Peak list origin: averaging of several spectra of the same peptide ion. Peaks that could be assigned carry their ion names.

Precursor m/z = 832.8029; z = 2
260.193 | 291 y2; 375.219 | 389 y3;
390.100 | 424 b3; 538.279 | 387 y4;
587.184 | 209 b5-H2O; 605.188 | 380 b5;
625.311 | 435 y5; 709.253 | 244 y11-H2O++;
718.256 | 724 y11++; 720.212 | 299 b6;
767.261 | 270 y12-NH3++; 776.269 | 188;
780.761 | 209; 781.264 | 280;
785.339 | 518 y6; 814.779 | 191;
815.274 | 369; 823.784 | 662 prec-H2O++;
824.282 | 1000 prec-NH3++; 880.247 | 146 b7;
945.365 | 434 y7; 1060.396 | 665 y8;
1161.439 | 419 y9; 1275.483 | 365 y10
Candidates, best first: {"NDC(+57.02)NTDC(+57.02)C(+57.02)SYDLK": "confident, 99%"}
Modifications: carbamidomethylation on C3, carbamidomethylation on C7 and carbamidomethylation on C8
Theoretical neutral mass: 1663.5913 Da

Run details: The sample derives from Zea mays. MS2 fragmentation method: CID.